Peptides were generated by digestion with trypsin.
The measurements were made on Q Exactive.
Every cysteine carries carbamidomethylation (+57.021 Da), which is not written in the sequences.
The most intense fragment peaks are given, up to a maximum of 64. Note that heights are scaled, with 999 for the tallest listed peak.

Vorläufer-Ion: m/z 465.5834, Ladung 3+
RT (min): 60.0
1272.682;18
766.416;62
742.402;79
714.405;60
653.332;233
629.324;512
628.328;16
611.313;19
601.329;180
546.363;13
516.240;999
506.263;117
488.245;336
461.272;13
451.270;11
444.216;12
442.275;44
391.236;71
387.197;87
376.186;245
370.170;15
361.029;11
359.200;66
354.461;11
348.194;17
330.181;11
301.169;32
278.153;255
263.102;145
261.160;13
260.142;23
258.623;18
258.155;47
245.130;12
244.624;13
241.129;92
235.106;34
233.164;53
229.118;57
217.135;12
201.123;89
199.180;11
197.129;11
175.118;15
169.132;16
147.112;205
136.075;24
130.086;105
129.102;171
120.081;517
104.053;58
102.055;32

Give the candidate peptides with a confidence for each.
TREEILFDIMK [confident]

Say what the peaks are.
102.055  E immonium
104.053  M immonium
120.081  F immonium
129.102  y1-H2O
130.086  y1-NH3
147.112  y1
201.123  internal-DI-CO
217.135  internal-IM-CO
229.118  internal-DI
233.164  internal-LF-CO
235.106  internal-FD-CO
241.129  b2-NH3
245.130  internal-IM
258.155  b2
258.623  b4 2+
260.142  y2-H2O
261.160  internal-LF
263.102  internal-FD
278.153  y2
359.200  a3
370.170  b3-NH3
376.186  internal-LFD
387.197  b3
391.236  y3
488.245  a4
506.263  y4
516.240  b4
601.329  a5
611.313  b5-H2O
629.324  b5
653.332  y5
742.402  b6
766.416  y6

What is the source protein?
HD-GYP domain-containing protein (HMPREF9195_00955, A0AA87TF75, Treponema medium), residues 9 to 19.

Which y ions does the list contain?
y1, y2, y3, y4, y5 and y6.

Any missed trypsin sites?
Count: 1. Location: after R2.

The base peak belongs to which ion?
m/z 516.240 represents b4, namely the first 4 residues (TREE), charge 1+.